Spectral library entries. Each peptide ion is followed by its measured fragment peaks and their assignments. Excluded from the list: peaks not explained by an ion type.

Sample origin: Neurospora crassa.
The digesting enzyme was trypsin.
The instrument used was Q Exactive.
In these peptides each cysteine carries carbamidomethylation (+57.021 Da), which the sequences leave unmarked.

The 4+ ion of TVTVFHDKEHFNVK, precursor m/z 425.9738
110.072 31 immonium H
120.081 25 immonium F
129.102 28 y1-H2O
130.087 11 y1-NH3
147.113 10 y1
173.129 100 a2
183.113 2 b2-H2O
201.124 12 b2
246.181 4 y2
253.093 5 internal-HD
257.139 4 internal-FH-CO
262.119 4 internal-FN
285.135 16 internal-FH
360.223 5 y3
434.215 3 y10+++
507.294 5 y4
508.763 3 y8++
577.294 6 y9++
644.352 2 y5
650.826 4 y10++
773.400 2 y6
901.489 3 y7
1016.525 2 y8
Chance of being right: 99%

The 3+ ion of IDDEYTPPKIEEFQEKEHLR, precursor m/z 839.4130
101.072 5 immonium Q
110.072 10 immonium H
120.082 12 immonium F
136.076 31 immonium Y
158.093 9 y1-NH3
171.113 10 internal-TP-CO
175.119 71 y1
199.109 4 internal-TP
201.124 17 a2
217.082 4 internal-DE-CO
226.155 17 internal-PK
229.119 18 b2
231.062 8 internal-DD
245.077 27 internal-DE
265.120 4 internal-YT
288.204 4 y2
323.209 26 internal-PPK
344.146 28 b3
360.102 20 internal-DDE
408.140 7 internal-DEY
425.263 20 y3
436.292 4 internal-PPKI
445.197 12 a4
473.189 12 b4
554.307 12 y4
565.338 7 internal-PPKIE
682.407 17 y5
694.376 9 internal-PPKIEE
729.366 7 y11++
793.421 11 y12++
811.445 13 y6
841.951 27 y13++
881.968 15 y14-NH3++
890.475 100 y14++
939.501 10 y7
940.993 11 y15++
1086.563 12 y8
1215.617 12 y9
1344.656 21 y10
1457.724 12 y11
1585.824 7 y12
Chance of being right: 99%

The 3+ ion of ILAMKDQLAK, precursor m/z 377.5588
104.053 8 immonium M
129.103 100 y1-H2O
130.087 38 y1-NH3
147.113 46 y1
199.181 58 a2
218.151 18 y2
227.177 5 b2
351.711 7 y6++
357.176 11 internal-DQL
442.266 9 y4-NH3
452.749 9 y8++
459.292 6 y4
574.318 19 y5
702.414 25 y6
Chance of being right: 99%

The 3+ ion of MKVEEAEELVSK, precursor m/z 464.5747
102.056 27 immonium E
104.054 16 immonium M
129.103 68 y1-H2O
130.087 25 y1-NH3
147.113 37 y1
215.139 14 y4-NH3++
216.135 25 y2-H2O
234.145 100 y2
260.143 4 b2
333.214 19 y3
446.299 8 y4
575.346 7 y5
Chance of being right: 99%

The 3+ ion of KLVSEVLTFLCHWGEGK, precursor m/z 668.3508
101.108 6 a1
102.056 11 immonium E
110.072 39 immonium H
120.081 65 immonium F
129.103 100 y1-H2O
130.087 14 y1-NH3
133.043 6 immonium C(cam)
147.113 17 y1
159.092 18 immonium W
186.125 6 y2-H2O
187.108 6 y2-NH3
204.135 22 y2
224.177 7 b2-H2O
225.160 7 b2-NH3
316.151 23 y3-NH3
390.197 11 y4
429.235 6 internal-LVSE
576.279 21 y5
656.403 12 b6
713.336 16 y6
873.364 15 y7
986.454 11 y8
1133.511 7 y9
1134.508 7 y9 iso1
1234.575 10 y10
1347.646 6 y11
Chance of being right: 99%

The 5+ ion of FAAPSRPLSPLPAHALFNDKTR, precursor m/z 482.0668
110.072 39 immonium H
120.081 100 immonium F
141.103 6 internal-AP-CO
169.098 4 internal-AP
175.120 7 y1
181.109 5 internal-AH-CO
183.150 7 internal-PL-CO
185.129 3 internal-AL
191.118 29 a2
209.104 10 internal-AH
211.144 3 internal-PL
219.113 21 b2
276.167 4 y2
306.157 6 internal-PAH
341.193 3 internal-PSR
367.865 3 y9+++
377.191 4 internal-PAHA
404.265 11 y3
490.279 3 internal-PAHAL
519.292 3 y4
551.293 13 y9++
586.810 4 y10++
633.333 6 y5
635.340 14 y11++
638.362 14 internal-PSRPLS
780.401 14 y6
893.487 18 y7
964.523 21 y8
Chance of being right: 99%